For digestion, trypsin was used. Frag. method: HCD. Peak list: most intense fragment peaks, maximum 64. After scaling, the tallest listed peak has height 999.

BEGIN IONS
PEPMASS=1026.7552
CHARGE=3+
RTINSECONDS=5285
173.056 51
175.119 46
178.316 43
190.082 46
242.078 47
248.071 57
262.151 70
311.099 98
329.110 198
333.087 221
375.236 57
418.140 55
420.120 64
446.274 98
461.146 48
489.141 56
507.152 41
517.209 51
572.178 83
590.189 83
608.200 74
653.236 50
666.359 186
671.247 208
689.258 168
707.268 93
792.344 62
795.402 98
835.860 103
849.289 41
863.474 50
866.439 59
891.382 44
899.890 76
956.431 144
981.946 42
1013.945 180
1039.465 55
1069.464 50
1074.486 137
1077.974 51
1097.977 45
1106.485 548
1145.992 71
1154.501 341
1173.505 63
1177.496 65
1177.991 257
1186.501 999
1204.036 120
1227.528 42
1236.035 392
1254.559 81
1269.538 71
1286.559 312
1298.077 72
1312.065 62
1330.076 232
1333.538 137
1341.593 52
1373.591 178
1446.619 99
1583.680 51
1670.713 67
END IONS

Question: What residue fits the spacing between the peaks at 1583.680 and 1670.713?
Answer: A gap of 87.033 fits serine (S), residue mass 87.032.

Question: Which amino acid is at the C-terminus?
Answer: Arginine, symbol R.

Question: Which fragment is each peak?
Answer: 175.119 (y1 +R) | 262.151 (y2 +S) | 375.236 (y3 +L) | 446.274 (y4 +A) | 666.359 (y6 +GY) | 795.402 (y7 +E) | 866.439 (y8 +A) | 1173.505 (y10 +M[+15.9949]C[+57.0215]) | 1333.538 (y11 +C[+57.0215]) | 1446.619 (y12 +L) | 1583.680 (y13 +H) | 792.344 (y13++) | 1670.713 (y14 +S) | 835.860 (y14++) | 899.890 (y15++ +Q) | 956.431 (y16++ +L) | 1013.945 (y17++ +D) | 1077.974 (y18++ +Q) | 1106.485 (y19++ +G) | 1186.501 (y20++ +C[+57.0215]) | 1236.035 (y21++ +V) | 1286.559 (y22++ +T) | 1330.076 (y23++ +S) | 1373.591 (y24++ +S) | 173.056 (b2 +GN[+0.9840]) | 333.087 (b3 +C[+57.0215]) | 420.120 (b4 +S) | 507.152 (b5 +S) | 608.200 (b6 +T) | 707.268 (b7 +V) | 1269.538 (y11-CH4SO) | 891.382 (y15-NH3++) | 981.946 (y17-CH4SO++) | 1069.464 (y18-NH3++) | 1074.486 (y19-CH4SO++) | 1097.977 (y19-NH3++) | 1154.501 (y20-CH4SO++) | 1177.496 (y20-H2O++) | 1177.991 (y20-NH3++) | 1204.036 (y21-CH4SO++) | 1227.528 (y21-NH3++) | 1254.559 (y22-CH4SO++) | 1298.077 (y23-CH4SO++) | 1341.593 (y24-CH4SO++) | 489.141 (b5-H2O) | 590.189 (b6-H2O) | 689.258 (b7-H2O) | 849.289 (b8-H2O) | 248.071 (int. C[+57.0215]S) | 418.140 (int. C[+57.0215]AEG) | 461.146 (int. C[+57.0215]GQD)

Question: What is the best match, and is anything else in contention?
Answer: GN[+0.9840]C[+57.0215]SSTVC[+57.0215]GQDLQSHLC[+57.0215]M[+15.9949]C[+57.0215]AEGYALSR (prob. 95%)

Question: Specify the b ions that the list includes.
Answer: b2, b3, b4, b5, b6 and b7.

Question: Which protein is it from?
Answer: Pro-epidermal growth factor (EGF, P01133), residues 323 to 349.

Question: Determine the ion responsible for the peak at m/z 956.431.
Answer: The m/z 956.431 peak is y16++, meaning the last 16 residues (LQSHLCMCAEGYALSR), charge 2+.